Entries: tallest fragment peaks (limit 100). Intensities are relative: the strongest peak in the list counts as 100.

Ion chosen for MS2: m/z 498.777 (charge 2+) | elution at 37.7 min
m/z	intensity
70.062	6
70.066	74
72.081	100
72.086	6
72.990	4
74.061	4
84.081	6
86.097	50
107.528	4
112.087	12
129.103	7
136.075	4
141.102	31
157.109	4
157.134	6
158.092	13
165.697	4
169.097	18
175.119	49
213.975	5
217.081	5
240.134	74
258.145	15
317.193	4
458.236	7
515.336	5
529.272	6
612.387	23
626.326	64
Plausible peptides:
1. ASVIPAGPER (prob. 0.75)
2. ASVLPAGPER (prob. 0.20)
I/L variants: identical fragment masses.
Precursor neutral mass: 995.539 Da
Annotation under the best match: 175.119 -> y1, 458.236 -> y4, 529.272 -> y5, 626.326 -> y6, 258.145 -> b3, 157.109 -> y1-H2O, 158.092 -> y1-NH3, 240.134 -> b3-H2O, 141.102 -> internal PA-CO, 169.097 -> internal PA, 70.066 -> immonium P, 72.081 -> immonium V, 86.097 -> immonium L/I, 112.087 -> immonium R-NH3

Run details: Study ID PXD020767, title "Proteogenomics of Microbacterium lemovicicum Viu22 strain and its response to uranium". Sampled organism(s): Microbacterium sp. LEw-1055. Conditions of this sample: strain: Viu22. Digestion was done with trypsin. Recorded on Q Exactive HF.